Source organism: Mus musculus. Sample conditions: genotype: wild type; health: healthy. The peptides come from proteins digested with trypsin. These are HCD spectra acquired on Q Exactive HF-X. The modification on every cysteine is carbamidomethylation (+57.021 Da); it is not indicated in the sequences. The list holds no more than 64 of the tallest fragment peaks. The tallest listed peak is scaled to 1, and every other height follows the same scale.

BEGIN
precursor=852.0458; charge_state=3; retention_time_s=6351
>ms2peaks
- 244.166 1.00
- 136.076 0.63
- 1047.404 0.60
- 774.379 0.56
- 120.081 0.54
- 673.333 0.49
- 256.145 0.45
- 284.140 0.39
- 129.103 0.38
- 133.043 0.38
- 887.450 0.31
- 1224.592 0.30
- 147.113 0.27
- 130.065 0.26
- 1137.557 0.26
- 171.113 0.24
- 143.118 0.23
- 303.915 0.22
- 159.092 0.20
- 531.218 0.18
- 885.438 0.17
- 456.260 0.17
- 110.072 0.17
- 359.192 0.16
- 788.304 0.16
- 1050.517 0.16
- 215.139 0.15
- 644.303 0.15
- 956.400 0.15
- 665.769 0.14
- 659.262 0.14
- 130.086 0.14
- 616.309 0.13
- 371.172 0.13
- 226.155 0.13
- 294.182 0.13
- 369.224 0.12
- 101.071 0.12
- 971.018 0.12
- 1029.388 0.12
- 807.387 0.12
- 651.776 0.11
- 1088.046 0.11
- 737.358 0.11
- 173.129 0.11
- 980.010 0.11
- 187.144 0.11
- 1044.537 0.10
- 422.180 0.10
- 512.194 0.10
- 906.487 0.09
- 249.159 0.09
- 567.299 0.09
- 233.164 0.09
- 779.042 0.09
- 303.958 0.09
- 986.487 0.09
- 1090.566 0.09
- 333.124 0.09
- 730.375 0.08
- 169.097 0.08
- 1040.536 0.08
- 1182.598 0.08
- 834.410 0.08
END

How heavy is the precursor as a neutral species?
2553.116 Da, from (m/z − 1.00728) × 3.

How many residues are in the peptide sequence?
Its length is 21 residues.

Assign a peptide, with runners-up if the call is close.
1. ENMHFEVCPWSSYLTGAWDPK [0.99]

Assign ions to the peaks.
147.113 -> y1; 244.166 -> y2; 359.192 -> y3; 616.309 -> y5; 673.333 -> y6; 774.379 -> y7; 1050.517 -> y9; 1137.557 -> y10; 1224.592 -> y11; 512.194 -> b4; 659.262 -> b5; 788.304 -> b6; 1047.404 -> b8; 665.769 -> b10²⁺; 129.103 -> y1-H2O; 130.086 -> y1-NH3; 226.155 -> y2-H2O; 1029.388 -> b8-H2O; 187.144 -> internal-LT-CO; 215.139 -> internal-LT; 256.145 -> internal-PW-CO; 284.140 -> internal-PW; 371.172 -> internal-PWS; 110.072 -> immonium H; 120.081 -> immonium F; 133.043 -> immonium C(cam); 136.076 -> immonium Y; 159.092 -> immonium W

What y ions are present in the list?
y1, y2, y3, y5, y6, y7, y9, y10 and y11.

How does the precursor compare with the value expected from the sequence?
+2.4 ppm, based on a calculated m/z of 852.0437.

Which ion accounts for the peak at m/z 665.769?
What appears at m/z 665.769 is b10²⁺, namely the first 10 residues (ENMHFEVCPW), charge 2+.